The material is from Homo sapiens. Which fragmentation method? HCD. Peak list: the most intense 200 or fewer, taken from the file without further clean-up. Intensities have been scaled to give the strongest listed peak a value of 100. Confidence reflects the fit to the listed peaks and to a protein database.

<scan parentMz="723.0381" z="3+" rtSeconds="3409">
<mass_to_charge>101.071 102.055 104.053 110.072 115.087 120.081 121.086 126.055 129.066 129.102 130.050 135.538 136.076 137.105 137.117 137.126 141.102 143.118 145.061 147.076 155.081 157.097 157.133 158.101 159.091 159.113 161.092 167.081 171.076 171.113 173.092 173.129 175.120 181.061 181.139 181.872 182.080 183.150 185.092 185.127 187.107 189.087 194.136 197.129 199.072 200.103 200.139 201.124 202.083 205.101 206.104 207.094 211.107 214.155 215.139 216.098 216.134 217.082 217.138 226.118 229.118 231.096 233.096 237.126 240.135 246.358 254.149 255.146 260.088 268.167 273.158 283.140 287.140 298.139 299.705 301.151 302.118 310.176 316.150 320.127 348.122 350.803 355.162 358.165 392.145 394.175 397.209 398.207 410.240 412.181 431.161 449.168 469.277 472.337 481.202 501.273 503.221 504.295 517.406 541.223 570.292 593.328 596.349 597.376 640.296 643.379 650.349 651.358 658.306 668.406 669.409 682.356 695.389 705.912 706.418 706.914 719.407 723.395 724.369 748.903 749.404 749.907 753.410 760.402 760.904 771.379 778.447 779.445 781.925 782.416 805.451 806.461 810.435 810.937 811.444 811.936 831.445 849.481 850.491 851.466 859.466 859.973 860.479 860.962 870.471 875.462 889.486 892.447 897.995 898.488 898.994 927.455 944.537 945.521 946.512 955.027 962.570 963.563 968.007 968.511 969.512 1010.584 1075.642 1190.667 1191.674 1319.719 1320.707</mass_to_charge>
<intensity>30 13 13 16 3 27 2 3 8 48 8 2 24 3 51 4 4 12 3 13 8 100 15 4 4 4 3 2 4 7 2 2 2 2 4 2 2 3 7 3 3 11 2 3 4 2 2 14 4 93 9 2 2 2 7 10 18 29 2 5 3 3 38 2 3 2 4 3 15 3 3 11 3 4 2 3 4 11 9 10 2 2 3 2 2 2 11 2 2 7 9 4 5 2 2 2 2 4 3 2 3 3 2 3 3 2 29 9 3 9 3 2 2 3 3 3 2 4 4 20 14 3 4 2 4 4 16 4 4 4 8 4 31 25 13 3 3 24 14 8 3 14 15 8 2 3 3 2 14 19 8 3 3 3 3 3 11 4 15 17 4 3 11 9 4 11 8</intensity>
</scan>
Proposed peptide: TMSEVGGSVEDLIAKGPVSKY (0.99)
Modifications: none; Chemical formula: C94H155N23O33S; Error: +2.1 ppm; Intensity explained: 41%; Bond coverage: 17 of 20; Protein: Cathepsin D (CTSD, P07339); Species: Homo sapiens
Identified fragments: 102.055 is imm(E), 104.053 is imm(M), 136.076 is imm(Y), 147.076 is y2-NH3²⁺, 182.080 is y1, 202.083 is internal-GGS, 205.101 is a2, 206.104 is a2 M+1, 233.096 is b2, 254.149 is internal-GPV, 298.139 is internal-SEV-H2O, 301.151 is internal-VGGS, 302.118 is b3-H2O, 310.176 is y2, 316.150 is internal-SEV, 320.127 is b3, 348.122 is internal-MSE, 397.209 is y3, 431.161 is b4-H2O, 449.168 is b4, 593.328 is y5, 650.349 is y6, 651.358 is y6 M+1, 753.410 is y14²⁺, 778.447 is y7, 779.445 is y7 M+1, 781.925 is y15²⁺, 810.435 is y16²⁺, 810.937 is y16²⁺ M+1, 811.444 is y16²⁺ M+2, 849.481 is y8, 850.491 is y8 M+1, 851.466 is y17-NH3²⁺, 859.973 is y17²⁺, 860.479 is y17²⁺ M+1, 962.570 is y9, 968.007 is y19²⁺, 968.511 is y19²⁺ M+1, 1075.642 is y10, 1190.667 is y11, 1191.674 is y11 M+1, 1319.719 is y12